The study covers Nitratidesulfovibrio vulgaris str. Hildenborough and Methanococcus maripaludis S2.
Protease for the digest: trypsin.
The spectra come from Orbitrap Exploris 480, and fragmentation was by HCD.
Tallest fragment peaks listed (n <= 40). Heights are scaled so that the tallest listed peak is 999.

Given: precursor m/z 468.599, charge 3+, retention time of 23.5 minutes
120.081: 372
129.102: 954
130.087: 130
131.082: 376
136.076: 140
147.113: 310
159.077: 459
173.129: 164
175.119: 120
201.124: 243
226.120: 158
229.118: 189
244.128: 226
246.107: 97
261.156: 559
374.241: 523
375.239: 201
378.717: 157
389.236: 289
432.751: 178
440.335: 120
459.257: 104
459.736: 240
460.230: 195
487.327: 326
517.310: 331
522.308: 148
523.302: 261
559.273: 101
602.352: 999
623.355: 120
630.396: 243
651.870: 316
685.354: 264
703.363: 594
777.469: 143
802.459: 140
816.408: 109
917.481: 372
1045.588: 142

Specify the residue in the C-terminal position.
Lysine (K)

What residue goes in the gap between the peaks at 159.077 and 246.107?
A residue mass of 87.032, that of serine (S), matches the observed gap of 87.030.

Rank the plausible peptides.
TGSIKDTVDILNK (very high)

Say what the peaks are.
- 129.102: y1-H2O
- 130.087: y1-NH3
- 131.082: y2(2+)
- 147.113: y1
- 159.077: b2
- 173.129: internal-SI-CO
- 201.124: internal-SI
- 229.118: internal-DI
- 244.128: y2-NH3
- 246.107: b3
- 261.156: y2
- 374.241: y3
- 459.257: y8(2+)
- 487.327: y4
- 523.302: y9(2+)
- 602.352: y5
- 623.355: y11(2+)
- 651.870: y12(2+)
- 685.354: b7-H2O
- 703.363: b7
- 802.459: y7
- 917.481: y8
- 1045.588: y9

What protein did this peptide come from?
dolichyl-phosphooligosaccharide-protein glycotransferase (MMP1424, Q6LXC8, Methanococcus maripaludis), residues 606 to 618.

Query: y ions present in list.
y1, y2, y3, y4, y5, y7, y8, y9, y11 and y12.

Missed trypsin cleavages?
1, namely after K5.